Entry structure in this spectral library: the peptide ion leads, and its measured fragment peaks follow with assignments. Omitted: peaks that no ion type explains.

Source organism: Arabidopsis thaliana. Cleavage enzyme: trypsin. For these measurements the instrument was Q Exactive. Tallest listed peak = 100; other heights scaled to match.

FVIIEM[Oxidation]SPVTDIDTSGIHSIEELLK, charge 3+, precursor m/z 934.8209
mass=1770.91;height=20 = y16,
mass=1669.86;height=9 = y15,
mass=1554.84;height=9 = y14,
mass=1441.76;height=28 = y13,
mass=1326.73;height=19 = y12,
mass=1225.69;height=14 = y11,
mass=1138.65;height=11 = y10,
mass=1027.54;height=4 = y19^2+,
mass=984.03;height=18 = y18^2+,
mass=968.54;height=28 = y8,
mass=885.96;height=12 = y16^2+,
mass=836.42;height=2 = b7,
mass=831.49;height=19 = y7,
mass=631.37;height=8 = y5,
mass=502.32;height=4 = y4,
mass=413.20;height=23 = int. PVTD,
mass=390.17;height=2 = int. IEM[Oxidation],
mass=364.12;height=2 = int. EM[Oxidation]S,
mass=360.23;height=37 = b3,
mass=356.22;height=2 = int. IIE,
mass=346.11;height=7 = int. EM[Oxidation]S-18,
mass=298.18;height=7 = int. PVT,
mass=277.09;height=7 = int. EM[Oxidation],
mass=260.20;height=9 = y2,
mass=259.07;height=6 = int. EM[Oxidation]-18,
mass=247.14;height=100 = b2,
mass=243.13;height=7 = int. IE,
mass=227.18;height=10 = int. II,
mass=219.15;height=82 = a2,
mass=199.18;height=15 = int. II-28,
mass=197.13;height=12 = int. PV
Assignment confidence: 99%